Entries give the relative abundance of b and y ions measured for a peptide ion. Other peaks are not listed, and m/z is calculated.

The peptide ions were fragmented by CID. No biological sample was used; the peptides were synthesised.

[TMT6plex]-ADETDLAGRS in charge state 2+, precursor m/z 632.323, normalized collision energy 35
1. 761.3515 100 b5
2. 503.2936 83 y5
3. 416.2343 37 b2
4. 579.8013 32 b9^2
5. 848.4108 23 y8
6. 545.2769 12 b3
7. 874.4355 12 b6
8. 945.4727 11 b7
9. 719.3682 10 y7
10. 963.4378 6 y9
11. 1002.4941 5 b8
12. 301.2073 4 b1
13. 618.3206 4 y6
14. 319.1725 3 y3
15. 646.3245 3 b4
16. 390.2096 2 y4

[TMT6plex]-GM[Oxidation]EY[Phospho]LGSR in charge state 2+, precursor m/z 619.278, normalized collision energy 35
1. 675.2862 100 y5
2. 563.2697 70 b3
3. 262.1510 67 y2
4. 919.3834 59 b5
5. 976.4048 59 b6
6. 806.2993 44 b4
7. 1063.4369 33 b7
8. 432.2565 28 y4
9. 287.1917 27 b1
10. 319.1725 26 y3
11. 804.3287 22 y6
12. 434.2271 16 b2
13. 951.3641 15 y7
14. 175.1190 12 y1
15. 476.1857 6 y7^2

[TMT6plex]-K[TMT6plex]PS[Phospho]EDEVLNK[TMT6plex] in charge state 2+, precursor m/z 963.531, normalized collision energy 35
1. 587.4281 100 b1
2. 1242.5817 37 y8
3. 1339.6344 36 y9
4. 831.5137 33 y5
5. 775.8970 23 b9^2
6. 1095.5487 20 b5
7. 702.4711 12 y4
8. 1075.5833 12 y7
9. 603.4027 9 y3
10. 490.3187 7 y2
11. 946.5406 7 y6
12. 376.2757 6 y1
13. 1224.5913 6 b6
14. 1323.6598 5 b7
15. 1436.7438 4 b8
16. 1550.7867 3 b9
17. 684.4809 2 b2
18. 670.3209 1 y9^2

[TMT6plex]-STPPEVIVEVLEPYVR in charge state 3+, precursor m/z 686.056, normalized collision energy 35
1. 663.3461 100 y5
2. 534.3035 67 y4
3. 658.3846 29 y11^2
4. 776.4301 23 y6
5. 840.4664 15 b6
6. 1004.5411 13 y8
7. 875.4985 12 y7
8. 953.5505 9 b7
9. 502.7742 5 y8^2
10. 1181.6615 5 b9
11. 552.3084 4 y9^2
12. 1052.6189 4 b8
13. 1522.8566 4 b12
14. 418.2499 3 b2
15. 771.4323 3 y13^2
16. 437.2507 2 y3
17. 1103.6095 2 y9
18. 1280.7300 2 b10
19. 612.3555 1 b4
20. 722.9059 1 y12^2
21. 741.3980 1 b5

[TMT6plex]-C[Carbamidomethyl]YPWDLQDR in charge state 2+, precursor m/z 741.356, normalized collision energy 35
1. 951.4232 100 b5
2. 531.2885 94 y4
3. 929.4476 31 y7
4. 553.2642 30 b2
5. 1307.5928 24 b8
6. 390.2009 23 b1
7. 1092.5109 14 y8
8. 1064.5073 8 b6
9. 836.3962 7 b4
10. 646.3155 5 y5
11. 1192.5658 4 b7
12. 290.1459 2 y2
13. 465.2274 2 y7^2
14. 650.3170 2 b3
15. 832.3948 2 y6
16. 416.7010 1 y6^2
17. 418.2045 1 y3

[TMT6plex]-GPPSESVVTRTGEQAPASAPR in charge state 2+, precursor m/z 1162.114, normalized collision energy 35
1. 1084.5382 100 y11
2. 1083.5884 85 b9
3. 813.9315 61 y16^2
4. 797.4265 57 y8
5. 1526.8011 56 b13
6. 1019.0216 53 y20^2
7. 697.3718 44 b5
8. 991.0131 44 b18^2
9. 1026.5316 44 b19^2
10. 982.5406 35 b8
11. 983.4905 31 y10
12. 598.3307 29 y6
13. 1075.0580 28 b20^2
14. 883.4723 24 b7
15. 947.4970 24 b17^2
16. 669.3679 23 y7
17. 1626.8558 22 y16
18. 1725.8969 18 b15
19. 784.4039 15 b6
20. 863.4521 13 b15^2
21. 827.9335 12 b14^2
22. 1239.6895 11 b10
23. 1240.6393 11 y12
24. 1654.8597 10 b14
25. 568.3292 9 b4
26. 970.4952 8 y19^2
27. 1341.6870 8 y13
28. 926.4690 7 y9
29. 1397.7587 7 b12
30. 763.9042 6 b13^2
31. 1340.7372 6 b11
32. 1440.7554 6 y14
33. 921.9689 4 y18^2
34. 1981.0188 4 b18
35. 384.2444 3 b2
36. 770.4155 3 y15^2
37. 878.4528 3 y17^2
38. 1539.8237 3 y15
39. 1893.9868 3 b17
40. 343.2088 2 y3
41. 430.2408 2 y4
42. 620.8233 2 y12^2
43. 542.7727 1 y11^2
44. 670.8722 1 b11^2
45. 1822.9497 1 b16

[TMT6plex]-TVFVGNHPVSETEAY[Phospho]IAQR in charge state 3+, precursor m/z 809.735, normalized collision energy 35
1. 847.4875 100 b6
2. 984.5464 99 b7
3. 1031.4558 65 y8
4. 1247.5304 64 y10
5. 733.4446 57 b5
6. 492.7769 49 b7^2
7. 722.3294 48 y12^2
8. 801.3655 48 y6
9. 1443.6516 46 y12
10. 590.8375 42 b9^2
11. 577.3547 38 b3
12. 849.4385 35 b14^2
13. 676.4232 34 b4
14. 970.9532 34 b15^2
15. 730.3284 28 y5
16. 698.8748 27 b11^2
17. 634.3535 25 b10^2
18. 1127.0432 24 b18^2
19. 749.3986 23 b12^2
20. 673.8030 19 y11^2
21. 1346.5988 19 y11
22. 487.2987 14 y4
23. 430.2863 13 b2
24. 541.3032 13 b8^2
25. 1027.4954 13 b16^2
26. 1063.0139 13 b17^2
27. 1160.4983 13 y9
28. 374.2146 12 y3
29. 930.4081 12 y7
30. 999.4595 12 y17^2
31. 876.3911 11 y15^2
32. 624.2688 9 y10^2
33. 303.1775 7 y2
34. 580.7528 7 y9^2
35. 925.9253 7 y16^2
36. 1048.9937 7 y18^2
37. 516.2315 6 y8^2
38. 1180.6676 6 b9
39. 331.2179 5 b1
40. 813.9199 5 b13^2
41. 1396.7422 5 b11
42. 1081.5992 4 b8
43. 1267.6996 3 b10
44. 401.1864 2 y6^2
45. 465.7077 2 y7^2